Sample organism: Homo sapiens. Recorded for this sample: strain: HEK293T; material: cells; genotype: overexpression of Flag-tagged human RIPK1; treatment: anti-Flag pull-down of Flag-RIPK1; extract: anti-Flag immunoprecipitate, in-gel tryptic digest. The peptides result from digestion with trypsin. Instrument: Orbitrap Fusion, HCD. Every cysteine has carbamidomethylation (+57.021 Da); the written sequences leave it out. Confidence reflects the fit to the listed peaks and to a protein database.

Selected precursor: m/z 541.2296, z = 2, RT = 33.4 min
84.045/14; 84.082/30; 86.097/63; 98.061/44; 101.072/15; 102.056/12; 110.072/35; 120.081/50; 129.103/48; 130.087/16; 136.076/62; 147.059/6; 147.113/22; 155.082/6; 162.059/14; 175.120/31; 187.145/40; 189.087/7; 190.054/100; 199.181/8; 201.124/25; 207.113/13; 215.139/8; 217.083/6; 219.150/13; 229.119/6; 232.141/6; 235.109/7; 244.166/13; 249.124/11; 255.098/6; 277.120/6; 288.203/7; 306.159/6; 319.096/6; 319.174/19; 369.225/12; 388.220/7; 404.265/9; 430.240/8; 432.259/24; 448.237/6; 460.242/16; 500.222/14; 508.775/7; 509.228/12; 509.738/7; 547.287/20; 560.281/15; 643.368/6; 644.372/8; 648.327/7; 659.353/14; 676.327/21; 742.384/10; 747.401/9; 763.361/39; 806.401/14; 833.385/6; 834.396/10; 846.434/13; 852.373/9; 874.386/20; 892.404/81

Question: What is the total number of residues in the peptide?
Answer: It has 9 residues.

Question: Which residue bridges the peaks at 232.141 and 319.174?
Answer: That is a gap of 87.033, so it matches serine (S) (residue mass 87.032).

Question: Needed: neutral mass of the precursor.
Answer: Using (m/z − 1.00728) × 2, the mass is 1080.445 Da.

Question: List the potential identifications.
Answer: (+42.01)-M(+15.99)ESEDLSGR, confident

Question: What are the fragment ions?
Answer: 175.120 -> y1 | 232.141 -> y2 | 319.174 -> y3 | 432.259 -> y4 | 547.287 -> y5 | 676.327 -> y6 | 763.361 -> y7 | 892.404 -> y8 | 190.054 -> b1 | 319.096 -> b2 | 874.386 -> y8-H2O | 255.098 -> b2-CH4SO | 162.059 -> a1 | 509.228 -> prec-CH4SO++ | 84.045 -> immonium E-H2O | 86.097 -> immonium L/I | 102.056 -> immonium E

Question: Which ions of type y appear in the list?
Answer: y1, y2, y3, y4, y5, y6, y7 and y8.

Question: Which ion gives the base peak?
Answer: Ion b1 is the peak at m/z 190.054: the first residue (M), charge 1+.

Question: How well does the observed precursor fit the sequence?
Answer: Expected m/z 541.2270; deviation +4.9 ppm.

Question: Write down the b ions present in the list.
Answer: b1 and b2.